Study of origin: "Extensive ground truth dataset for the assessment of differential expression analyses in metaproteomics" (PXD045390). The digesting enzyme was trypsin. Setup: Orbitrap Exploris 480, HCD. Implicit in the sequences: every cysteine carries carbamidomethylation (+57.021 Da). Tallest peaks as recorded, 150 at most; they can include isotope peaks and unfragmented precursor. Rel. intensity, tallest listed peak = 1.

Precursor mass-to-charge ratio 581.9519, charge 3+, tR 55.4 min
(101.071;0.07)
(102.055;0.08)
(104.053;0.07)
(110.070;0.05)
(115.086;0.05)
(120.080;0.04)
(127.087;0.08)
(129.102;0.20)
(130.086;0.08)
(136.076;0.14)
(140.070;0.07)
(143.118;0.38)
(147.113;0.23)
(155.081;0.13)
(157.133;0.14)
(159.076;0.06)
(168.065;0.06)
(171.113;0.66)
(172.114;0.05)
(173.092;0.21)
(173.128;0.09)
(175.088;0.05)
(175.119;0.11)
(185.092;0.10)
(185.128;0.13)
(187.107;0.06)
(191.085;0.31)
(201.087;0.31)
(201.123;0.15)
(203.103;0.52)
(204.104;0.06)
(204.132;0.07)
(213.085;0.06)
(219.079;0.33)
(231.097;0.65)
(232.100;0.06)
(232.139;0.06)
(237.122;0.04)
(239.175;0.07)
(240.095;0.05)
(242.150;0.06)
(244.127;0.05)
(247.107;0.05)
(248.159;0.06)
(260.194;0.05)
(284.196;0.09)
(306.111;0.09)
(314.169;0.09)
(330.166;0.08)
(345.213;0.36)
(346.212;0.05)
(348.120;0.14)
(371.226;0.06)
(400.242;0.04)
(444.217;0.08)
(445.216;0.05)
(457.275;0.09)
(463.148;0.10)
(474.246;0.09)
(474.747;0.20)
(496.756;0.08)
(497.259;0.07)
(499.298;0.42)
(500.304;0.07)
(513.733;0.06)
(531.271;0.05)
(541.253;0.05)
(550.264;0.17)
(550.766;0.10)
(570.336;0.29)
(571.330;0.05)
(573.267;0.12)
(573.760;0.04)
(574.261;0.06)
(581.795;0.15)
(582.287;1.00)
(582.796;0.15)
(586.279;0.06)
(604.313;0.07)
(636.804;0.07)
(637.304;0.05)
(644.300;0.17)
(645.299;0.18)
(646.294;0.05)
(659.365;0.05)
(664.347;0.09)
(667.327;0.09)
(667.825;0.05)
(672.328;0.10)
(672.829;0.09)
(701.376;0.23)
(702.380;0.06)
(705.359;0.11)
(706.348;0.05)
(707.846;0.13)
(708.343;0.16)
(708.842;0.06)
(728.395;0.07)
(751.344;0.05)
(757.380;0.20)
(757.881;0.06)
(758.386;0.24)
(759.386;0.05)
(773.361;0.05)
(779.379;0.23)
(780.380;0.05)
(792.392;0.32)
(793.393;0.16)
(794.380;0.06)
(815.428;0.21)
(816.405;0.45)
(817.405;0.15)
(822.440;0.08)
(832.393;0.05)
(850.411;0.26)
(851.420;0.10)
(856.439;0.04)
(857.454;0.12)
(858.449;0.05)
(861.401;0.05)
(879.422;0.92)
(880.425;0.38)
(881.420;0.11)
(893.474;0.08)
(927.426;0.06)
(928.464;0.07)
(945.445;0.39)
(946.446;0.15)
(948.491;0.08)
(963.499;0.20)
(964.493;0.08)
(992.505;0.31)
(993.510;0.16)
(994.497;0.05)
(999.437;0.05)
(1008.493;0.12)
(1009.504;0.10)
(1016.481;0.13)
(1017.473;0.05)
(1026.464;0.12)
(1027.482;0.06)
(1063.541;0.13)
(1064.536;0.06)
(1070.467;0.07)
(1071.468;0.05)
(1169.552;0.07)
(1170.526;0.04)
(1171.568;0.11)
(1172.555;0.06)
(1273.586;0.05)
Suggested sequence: TEVAATYDAYKADPTK (confident)
Mods: none
Calculated monoisotopic mass: 1742.8363 Da
Cleavages seen: 13 of 15
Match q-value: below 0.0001
Protein match: Type II toxin-antitoxin system ParD family antitoxin (pRL120721, Q1M396)
Taxon: Rhizobium johnstonii
Precursor neutral mass: 1742.834 Da
Marked peaks:
147.113: y1
248.159: y2
345.213: y3
531.271: y5
659.365: y6
822.440: y7
893.474: y8
1008.493: y9
1171.568: y10
586.279: y10++
636.804: y11++
672.328: y12++
707.846: y13++
757.380: y14++
231.097: b2
330.166: b3
129.102: y1-H2O
130.086: y1-NH3
213.085: b2-H2O
203.103: a2
242.150: int(VAA)
244.127: int(AAT)
102.055: imm(E)
136.076: imm(Y)
204.104: a2 13C
232.100: b2 13C
637.304: y11++ 13C
672.829: y12++ 13C
708.343: y13++ 13C
708.842: y13++ 13C2
757.881: y14++ 13C
1009.504: y9 13C
Probable second peptide in the scan: VAISSTM(ox)GPGVK, charge 2, m/z 581.81; its peaks: b2 171.113, b3 284.196, b4 371.226, y5 457.275, y6 604.313, y7 705.359, b7 706.348, y8 792.392, y9 879.422, y10 992.505, y11 1063.541